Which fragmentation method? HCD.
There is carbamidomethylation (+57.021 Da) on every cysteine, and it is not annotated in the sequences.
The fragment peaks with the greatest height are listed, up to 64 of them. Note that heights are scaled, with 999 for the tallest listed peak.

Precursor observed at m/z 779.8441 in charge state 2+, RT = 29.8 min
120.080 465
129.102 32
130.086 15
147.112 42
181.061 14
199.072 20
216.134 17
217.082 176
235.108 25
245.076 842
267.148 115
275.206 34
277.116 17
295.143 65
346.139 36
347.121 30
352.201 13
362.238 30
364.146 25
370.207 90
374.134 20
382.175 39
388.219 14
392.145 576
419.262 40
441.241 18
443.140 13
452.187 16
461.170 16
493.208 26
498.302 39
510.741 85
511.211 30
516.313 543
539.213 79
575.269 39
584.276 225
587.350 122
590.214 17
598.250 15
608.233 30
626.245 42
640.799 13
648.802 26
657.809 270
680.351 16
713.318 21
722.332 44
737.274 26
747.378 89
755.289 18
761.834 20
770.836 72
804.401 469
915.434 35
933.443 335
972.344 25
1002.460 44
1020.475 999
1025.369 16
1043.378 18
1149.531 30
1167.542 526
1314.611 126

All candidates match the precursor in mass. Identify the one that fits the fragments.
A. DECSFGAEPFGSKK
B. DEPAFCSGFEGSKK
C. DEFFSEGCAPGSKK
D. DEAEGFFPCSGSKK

DEFFSEGCAPGSKK, option C.

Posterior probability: 99%
Fragment matches: 120.080 [imm F]; 129.102 [y1-H2O]; 130.086 [y1-NH3]; 147.112 [y1]; 216.134 [SK internal]; 217.082 [a2]; 235.108 [FS internal]; 245.076 [b2]; 267.148 [FF-CO internal]; 275.206 [y2]; 277.116 [EF internal]; 295.143 [FF internal]; 362.238 [y3]; 364.146 [a3]; 370.207 [PGSK internal]; 374.134 [b3-H2O]; 382.175 [FFS internal]; 392.145 [b3]; 419.262 [y4]; 498.302 [y5-H2O]; 510.741 [y10²⁺]; 516.313 [y5]; 539.213 [b4]; 575.269 [y11-H2O²⁺]; 584.276 [y11²⁺]; 587.350 [y6]; 598.250 [a5]; 608.233 [b5-H2O]; 626.245 [b5]; 648.802 [y12-H2O²⁺]; 657.809 [y12²⁺]; 722.332 [y13²⁺]; 737.274 [b6-H2O]; 747.378 [y7]; 755.289 [b6]; 770.836 [prec-H2O²⁺]; 804.401 [y8]; 915.434 [y9-H2O]; 933.443 [y9]; 972.344 [b8]; 1002.460 [y10-H2O]; 1020.475 [y10]; 1025.369 [b9-H2O]; 1043.378 [b9]; 1149.531 [y11-H2O]; 1167.542 [y11]; 1314.611 [y12]